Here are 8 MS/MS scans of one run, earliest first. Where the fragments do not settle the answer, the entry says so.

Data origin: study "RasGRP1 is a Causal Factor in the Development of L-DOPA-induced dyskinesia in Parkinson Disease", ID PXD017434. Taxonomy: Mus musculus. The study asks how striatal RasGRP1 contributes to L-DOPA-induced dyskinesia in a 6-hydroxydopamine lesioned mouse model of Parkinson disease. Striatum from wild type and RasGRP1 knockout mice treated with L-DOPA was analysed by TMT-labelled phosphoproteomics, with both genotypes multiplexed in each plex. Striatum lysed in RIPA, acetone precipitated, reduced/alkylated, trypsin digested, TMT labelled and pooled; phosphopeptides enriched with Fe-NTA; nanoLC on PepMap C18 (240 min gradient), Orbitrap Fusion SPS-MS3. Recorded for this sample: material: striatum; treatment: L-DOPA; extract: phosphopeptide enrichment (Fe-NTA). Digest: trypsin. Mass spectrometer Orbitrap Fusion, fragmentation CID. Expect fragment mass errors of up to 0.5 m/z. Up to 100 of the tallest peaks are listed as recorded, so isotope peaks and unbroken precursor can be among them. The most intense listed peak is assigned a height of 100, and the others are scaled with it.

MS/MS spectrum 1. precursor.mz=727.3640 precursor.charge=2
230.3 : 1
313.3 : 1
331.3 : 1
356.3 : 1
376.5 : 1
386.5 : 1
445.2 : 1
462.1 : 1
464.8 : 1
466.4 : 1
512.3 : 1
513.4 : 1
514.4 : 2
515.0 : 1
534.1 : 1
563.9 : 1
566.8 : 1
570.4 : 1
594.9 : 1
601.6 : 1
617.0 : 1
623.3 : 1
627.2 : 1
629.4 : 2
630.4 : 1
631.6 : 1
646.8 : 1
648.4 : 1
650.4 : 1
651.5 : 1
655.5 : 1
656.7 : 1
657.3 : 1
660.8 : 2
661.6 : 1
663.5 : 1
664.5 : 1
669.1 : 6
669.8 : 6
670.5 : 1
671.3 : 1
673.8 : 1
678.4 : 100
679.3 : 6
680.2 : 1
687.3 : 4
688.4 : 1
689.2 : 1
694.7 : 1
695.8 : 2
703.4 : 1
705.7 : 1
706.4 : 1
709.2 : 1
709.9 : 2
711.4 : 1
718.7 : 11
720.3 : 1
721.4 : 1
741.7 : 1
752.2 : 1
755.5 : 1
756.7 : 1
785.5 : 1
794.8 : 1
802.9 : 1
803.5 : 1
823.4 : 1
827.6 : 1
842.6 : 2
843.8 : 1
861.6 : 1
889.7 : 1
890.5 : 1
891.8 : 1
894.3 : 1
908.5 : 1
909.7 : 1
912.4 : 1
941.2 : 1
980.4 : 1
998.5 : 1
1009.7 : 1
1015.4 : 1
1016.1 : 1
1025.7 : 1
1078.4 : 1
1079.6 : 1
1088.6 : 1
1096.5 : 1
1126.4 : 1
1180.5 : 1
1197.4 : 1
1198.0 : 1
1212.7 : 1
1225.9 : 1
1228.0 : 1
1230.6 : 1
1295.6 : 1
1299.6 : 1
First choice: (+229.16)-TNS(+79.97)TNNHK(+229.16) [0.55]; alternatively (+229.16)-T(+79.97)NSTNNHK(+229.16) [0.30]
Annotated peaks, assuming the first: [(514.4, "b3-H3PO4+"), (678.4, "p-H3PO4++"), (718.7, "p-H2O++")]

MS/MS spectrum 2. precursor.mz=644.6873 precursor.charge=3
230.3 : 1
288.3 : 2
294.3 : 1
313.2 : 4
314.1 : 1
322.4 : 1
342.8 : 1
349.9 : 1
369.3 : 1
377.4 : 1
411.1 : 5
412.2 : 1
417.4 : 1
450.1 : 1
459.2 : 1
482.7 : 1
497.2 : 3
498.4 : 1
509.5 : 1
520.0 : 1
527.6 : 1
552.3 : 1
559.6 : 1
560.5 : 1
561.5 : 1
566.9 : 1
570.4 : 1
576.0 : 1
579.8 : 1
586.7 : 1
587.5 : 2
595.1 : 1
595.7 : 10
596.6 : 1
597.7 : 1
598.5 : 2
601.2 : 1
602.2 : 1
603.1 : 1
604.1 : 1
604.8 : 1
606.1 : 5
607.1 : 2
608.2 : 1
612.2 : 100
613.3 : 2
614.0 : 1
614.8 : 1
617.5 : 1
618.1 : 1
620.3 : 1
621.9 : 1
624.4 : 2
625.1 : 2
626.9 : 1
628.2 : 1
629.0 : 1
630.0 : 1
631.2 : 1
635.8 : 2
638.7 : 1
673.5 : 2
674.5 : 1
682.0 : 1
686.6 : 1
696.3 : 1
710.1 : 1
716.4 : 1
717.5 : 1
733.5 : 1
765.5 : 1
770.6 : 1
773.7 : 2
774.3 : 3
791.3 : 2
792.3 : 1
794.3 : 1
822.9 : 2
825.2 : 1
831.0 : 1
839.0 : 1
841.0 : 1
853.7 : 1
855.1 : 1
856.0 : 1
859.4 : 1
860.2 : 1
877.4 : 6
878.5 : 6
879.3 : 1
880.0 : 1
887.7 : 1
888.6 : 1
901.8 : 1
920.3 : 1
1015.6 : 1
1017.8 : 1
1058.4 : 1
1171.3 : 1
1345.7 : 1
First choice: (+229.16)-K(+229.16)PPPGGAS(+79.97)REELR [0.90]
Annotated peaks: [(497.2, "b6++"), (587.5, "b1+"), (612.2, "p-H3PO4+++"), (673.5, "y12++"), (774.3, "b11-H3PO4++"), (878.5, "b4+"), (879.3, "b4+ iso1")]

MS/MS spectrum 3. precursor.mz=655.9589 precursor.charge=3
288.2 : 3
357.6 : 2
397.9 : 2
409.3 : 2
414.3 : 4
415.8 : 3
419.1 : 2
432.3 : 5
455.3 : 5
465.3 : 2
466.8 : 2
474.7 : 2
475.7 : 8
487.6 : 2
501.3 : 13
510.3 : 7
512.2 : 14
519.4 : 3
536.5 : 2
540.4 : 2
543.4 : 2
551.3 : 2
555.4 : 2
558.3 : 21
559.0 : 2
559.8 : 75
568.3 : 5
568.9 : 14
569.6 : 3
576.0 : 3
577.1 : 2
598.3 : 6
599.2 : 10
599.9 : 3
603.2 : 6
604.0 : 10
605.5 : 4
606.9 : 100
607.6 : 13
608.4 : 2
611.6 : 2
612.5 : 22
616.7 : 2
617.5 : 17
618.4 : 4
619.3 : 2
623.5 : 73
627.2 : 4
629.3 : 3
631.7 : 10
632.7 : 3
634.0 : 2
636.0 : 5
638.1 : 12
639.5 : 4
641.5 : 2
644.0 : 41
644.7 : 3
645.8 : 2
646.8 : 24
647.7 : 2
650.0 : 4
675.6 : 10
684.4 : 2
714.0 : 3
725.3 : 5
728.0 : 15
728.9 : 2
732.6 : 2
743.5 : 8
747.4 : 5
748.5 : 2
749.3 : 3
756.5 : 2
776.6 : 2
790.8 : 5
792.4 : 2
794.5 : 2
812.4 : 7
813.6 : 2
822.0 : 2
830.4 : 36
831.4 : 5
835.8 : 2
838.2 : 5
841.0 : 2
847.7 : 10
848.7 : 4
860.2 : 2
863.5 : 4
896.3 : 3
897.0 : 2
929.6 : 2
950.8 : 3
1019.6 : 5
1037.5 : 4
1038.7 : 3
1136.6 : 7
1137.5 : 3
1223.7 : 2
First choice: (+229.16)-EQMMNSSVSSGSGS(+79.97)LR [0.95]
Annotated peaks: [(288.2, "y2+"), (414.3, "y4-H3PO4+"), (415.8, "y8++"), (455.3, "y3+"), (501.3, "y5-H3PO4+"), (512.2, "y4+"), (558.3, "y6-H3PO4+"), (559.8, "b8-H2O++"), (568.9, "b8++"), (599.2, "y5+"), (612.5, "b9++"), (623.5, "p-H3PO4+++"), (646.8, "b10-H2O++"), (725.3, "y7-H2O+"), (728.0, "b12++"), (743.5, "y7+"), (830.4, "y8+"), (847.7, "b15-H3PO4++"), (863.5, "b5+"), (1037.5, "b7+"), (1038.7, "b7+ iso1"), (1136.6, "b8+"), (1137.5, "b8+ iso1")]

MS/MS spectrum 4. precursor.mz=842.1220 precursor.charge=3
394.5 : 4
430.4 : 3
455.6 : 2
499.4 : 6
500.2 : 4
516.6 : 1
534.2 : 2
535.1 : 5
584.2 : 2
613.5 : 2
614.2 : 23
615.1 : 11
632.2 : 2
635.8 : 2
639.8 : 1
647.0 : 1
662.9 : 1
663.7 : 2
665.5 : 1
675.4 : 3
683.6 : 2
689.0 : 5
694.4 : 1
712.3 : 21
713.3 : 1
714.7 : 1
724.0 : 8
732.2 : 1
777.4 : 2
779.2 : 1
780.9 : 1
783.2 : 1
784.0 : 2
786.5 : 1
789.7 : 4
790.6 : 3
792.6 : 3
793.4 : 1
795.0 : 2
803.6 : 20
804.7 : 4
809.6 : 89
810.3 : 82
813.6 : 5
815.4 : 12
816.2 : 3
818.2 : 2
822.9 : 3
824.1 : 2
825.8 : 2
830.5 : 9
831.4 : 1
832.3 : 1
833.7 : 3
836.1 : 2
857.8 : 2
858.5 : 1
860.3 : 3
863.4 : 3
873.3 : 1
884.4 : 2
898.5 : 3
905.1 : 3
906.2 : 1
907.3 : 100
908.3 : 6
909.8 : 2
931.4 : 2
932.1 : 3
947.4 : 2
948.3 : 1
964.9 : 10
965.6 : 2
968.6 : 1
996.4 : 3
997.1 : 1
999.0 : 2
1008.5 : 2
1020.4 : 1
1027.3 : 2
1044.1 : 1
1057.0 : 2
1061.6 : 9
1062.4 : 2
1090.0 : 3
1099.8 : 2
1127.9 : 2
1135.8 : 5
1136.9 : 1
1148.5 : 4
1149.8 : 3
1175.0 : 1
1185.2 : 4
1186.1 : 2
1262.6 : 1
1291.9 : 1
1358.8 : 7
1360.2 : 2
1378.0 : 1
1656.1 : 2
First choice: (+229.16)-SLS(+79.97)DPK(+229.16)PLSPTAEESAK(+229.16) [0.75]; alternatively (+229.16)-S(+79.97)LSDPK(+229.16)PLSPTAEESAK(+229.16) [0.25]
Annotated peaks, assuming the first: [(499.4, "b3-H3PO4+"), (535.1, "b6-H3PO4++"), (614.2, "b4-H3PO4+"), (615.1, "b4-H3PO4+ iso1"), (683.6, "b9-H3PO4++"), (689.0, "b8++"), (712.3, "b4+"), (713.3, "b4+ iso1"), (792.6, "y5+"), (793.4, "y5+ iso1"), (809.6, "p-H3PO4+++"), (863.4, "y6+"), (907.3, "y13++"), (964.9, "y14++"), (999.0, "y15-H3PO4++"), (1061.6, "y8+"), (1062.4, "y8+ iso1"), (1148.5, "y9+")]

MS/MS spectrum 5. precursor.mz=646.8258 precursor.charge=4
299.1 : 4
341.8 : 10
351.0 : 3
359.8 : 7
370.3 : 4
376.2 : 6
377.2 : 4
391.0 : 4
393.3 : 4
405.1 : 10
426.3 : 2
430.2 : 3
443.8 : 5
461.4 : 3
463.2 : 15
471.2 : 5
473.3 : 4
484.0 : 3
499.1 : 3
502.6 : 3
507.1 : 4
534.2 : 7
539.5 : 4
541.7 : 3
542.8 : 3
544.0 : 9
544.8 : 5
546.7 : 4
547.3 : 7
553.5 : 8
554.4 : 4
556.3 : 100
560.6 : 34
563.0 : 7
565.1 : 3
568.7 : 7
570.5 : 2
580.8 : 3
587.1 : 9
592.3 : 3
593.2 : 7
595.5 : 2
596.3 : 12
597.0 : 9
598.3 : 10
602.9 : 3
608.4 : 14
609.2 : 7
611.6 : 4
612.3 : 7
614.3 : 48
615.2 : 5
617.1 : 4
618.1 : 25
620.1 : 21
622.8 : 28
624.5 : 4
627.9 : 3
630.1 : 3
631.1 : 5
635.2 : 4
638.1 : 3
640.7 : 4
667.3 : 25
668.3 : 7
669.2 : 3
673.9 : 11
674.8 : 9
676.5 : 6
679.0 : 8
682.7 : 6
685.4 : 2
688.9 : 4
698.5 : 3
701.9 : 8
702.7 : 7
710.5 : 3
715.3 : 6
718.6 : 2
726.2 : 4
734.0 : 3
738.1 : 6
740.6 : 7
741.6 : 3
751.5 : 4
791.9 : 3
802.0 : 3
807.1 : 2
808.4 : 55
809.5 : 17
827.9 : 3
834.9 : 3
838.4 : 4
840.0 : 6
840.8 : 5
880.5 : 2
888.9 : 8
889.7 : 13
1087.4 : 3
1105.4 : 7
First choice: (+229.16)-SNS(+79.97)PLPSIQLQPQS(+79.97)PSASK(+229.16) [0.90]; alternatively (+229.16)-S(+79.97)NSPLPSIQLQPQS(+79.97)PSASK(+229.16) [0.10]
Annotated peaks, assuming the first: [(463.2, "y2+"), (553.5, "b8++"), (598.3, "b3+"), (608.4, "b9-H2O++"), (620.1, "y9++"), (622.8, "p-H3PO4++++"), (667.3, "a4+ or y10-H2O++"), (673.9, "b10++"), (710.5, "b5-H3PO4+"), (718.6, "y5+"), (808.4, "b5+"), (809.5, "b5+ iso1"), (888.9, "y14++")]

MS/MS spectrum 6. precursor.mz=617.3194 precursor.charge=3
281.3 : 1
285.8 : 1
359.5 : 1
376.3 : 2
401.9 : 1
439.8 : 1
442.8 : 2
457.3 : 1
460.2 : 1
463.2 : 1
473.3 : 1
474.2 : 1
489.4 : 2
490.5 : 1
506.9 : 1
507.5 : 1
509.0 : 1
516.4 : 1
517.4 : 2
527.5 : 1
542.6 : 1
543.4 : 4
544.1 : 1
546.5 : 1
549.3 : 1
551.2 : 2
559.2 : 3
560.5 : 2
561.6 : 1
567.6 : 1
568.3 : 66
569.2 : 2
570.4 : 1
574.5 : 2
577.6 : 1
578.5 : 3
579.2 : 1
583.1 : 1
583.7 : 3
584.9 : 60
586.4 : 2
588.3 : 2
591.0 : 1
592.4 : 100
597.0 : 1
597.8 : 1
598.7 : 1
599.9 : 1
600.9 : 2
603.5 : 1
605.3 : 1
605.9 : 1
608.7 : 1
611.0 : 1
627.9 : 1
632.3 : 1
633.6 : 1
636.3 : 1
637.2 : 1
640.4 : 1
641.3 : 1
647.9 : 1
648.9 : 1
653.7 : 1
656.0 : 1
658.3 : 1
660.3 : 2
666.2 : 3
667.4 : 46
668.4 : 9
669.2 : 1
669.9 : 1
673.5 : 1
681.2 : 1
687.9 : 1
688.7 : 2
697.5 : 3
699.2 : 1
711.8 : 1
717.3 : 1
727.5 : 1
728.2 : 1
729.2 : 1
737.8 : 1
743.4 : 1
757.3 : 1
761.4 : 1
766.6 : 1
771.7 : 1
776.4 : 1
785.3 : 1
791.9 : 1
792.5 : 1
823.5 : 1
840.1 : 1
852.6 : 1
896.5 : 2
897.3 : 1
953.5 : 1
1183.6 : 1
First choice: (+229.16)-QVPLPS(+79.97)PSSMSAALR [0.70]; alternatively (+229.16)-QVPLPSPSS(+79.97)MSAALR [0.10]; alternatively (+229.16)-QVPLPSPS(+79.97)SMSAALR [0.05]
Annotated peaks, assuming the first: [(543.4, "y11-H3PO4++"), (584.9, "p-H3PO4+++"), (592.4, "y11++"), (667.4, "b4+ or b10++")]

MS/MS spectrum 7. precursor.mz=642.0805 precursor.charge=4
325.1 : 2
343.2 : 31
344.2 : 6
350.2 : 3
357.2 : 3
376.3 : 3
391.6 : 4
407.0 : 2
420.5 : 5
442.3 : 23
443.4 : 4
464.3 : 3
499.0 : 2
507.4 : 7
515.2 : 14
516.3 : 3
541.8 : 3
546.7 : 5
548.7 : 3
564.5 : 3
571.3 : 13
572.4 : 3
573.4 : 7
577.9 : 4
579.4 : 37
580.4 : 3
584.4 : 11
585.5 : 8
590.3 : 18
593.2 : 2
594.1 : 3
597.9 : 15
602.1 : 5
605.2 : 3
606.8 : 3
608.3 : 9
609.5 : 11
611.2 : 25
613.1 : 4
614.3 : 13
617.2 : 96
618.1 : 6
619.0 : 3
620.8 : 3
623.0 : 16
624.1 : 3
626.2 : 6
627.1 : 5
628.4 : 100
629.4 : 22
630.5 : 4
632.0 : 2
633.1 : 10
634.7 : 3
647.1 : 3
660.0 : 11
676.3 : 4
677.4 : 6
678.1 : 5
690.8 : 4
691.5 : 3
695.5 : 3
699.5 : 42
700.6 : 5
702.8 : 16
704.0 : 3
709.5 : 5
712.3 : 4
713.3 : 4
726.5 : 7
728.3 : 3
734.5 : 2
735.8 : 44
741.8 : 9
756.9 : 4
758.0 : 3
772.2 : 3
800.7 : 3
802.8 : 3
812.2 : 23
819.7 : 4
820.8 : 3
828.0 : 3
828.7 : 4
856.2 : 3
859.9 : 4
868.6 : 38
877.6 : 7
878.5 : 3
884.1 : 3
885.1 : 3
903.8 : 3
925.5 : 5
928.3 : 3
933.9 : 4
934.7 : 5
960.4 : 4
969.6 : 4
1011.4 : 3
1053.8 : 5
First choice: (+229.16)-TALPTS(+79.97)GSSTGELELLAGEVPAR [0.45]; alternatively (+229.16)-TALPTSGS(+79.97)STGELELLAGEVPAR [0.25]; alternatively (+229.16)-TALPTSGSS(+79.97)TGELELLAGEVPAR [0.15]; alternatively (+229.16)-TALPTSGSST(+79.97)GELELLAGEVPAR [0.10]
Annotated peaks, assuming the first: [(343.2, "y3+"), (442.3, "y4+"), (443.4, "y4+ iso1"), (515.2, "b3+"), (516.3, "b3+ iso1"), (571.3, "y5+"), (572.4, "y5+ iso1"), (584.4, "y11++ or a4+"), (611.2, "y6-NH3+"), (617.2, "p-H3PO4++++"), (628.4, "y6+"), (629.4, "y6+ iso1"), (699.5, "y7+"), (700.6, "y7+ iso1"), (713.3, "b5+"), (868.6, "b15-H2O++"), (925.5, "y9+")]

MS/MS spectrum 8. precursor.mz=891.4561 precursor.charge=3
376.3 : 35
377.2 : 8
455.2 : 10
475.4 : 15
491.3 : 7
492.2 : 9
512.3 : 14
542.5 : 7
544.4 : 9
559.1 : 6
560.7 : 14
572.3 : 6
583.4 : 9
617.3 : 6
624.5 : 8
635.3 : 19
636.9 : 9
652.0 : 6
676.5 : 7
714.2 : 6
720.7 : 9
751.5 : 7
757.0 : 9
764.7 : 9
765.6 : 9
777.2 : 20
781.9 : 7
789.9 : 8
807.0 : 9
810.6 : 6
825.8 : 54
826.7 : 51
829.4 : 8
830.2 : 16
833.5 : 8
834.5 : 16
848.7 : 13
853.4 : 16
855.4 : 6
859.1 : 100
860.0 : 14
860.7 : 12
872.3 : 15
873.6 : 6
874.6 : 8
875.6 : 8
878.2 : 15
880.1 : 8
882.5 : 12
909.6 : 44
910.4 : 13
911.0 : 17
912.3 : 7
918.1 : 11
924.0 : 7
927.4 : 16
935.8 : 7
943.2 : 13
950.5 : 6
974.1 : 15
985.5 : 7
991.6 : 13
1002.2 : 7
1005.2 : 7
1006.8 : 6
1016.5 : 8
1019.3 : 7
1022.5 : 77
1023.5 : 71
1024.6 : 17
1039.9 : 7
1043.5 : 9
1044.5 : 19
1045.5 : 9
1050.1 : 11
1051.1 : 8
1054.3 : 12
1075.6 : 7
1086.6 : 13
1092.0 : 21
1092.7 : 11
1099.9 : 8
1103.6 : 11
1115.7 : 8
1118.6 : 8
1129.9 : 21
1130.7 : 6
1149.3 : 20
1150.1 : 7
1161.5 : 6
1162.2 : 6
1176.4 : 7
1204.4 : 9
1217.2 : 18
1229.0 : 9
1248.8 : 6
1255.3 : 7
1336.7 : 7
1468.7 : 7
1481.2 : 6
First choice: (+229.16)-AAGPGNLVLPGS(+79.97)LTAS(+79.97)LEC(+57.02)VK(+229.16) [0.75]; alternatively (+229.16)-AAGPGNLVLPGSLT(+79.97)AS(+79.97)LEC(+57.02)VK(+229.16) [0.20]
Annotated peaks, assuming the first: [(376.3, "y1+"), (377.2, "y1+ iso1"), (475.4, "y2+"), (583.4, "b5+"), (617.3, "y3-H2O+"), (635.3, "y3+"), (777.2, "y11++ or y12-H3PO4++"), (810.6, "b7+"), (825.8, "y12++"), (833.5, "y13-H3PO4++"), (859.1, "p-H3PO4+++"), (882.5, "y13++"), (909.6, "b8+"), (910.4, "b8+ iso1"), (1022.5, "b9+"), (1044.5, "y6+"), (1115.7, "y7+"), (1118.6, "y8-H3PO4+"), (1149.3, "b20++")]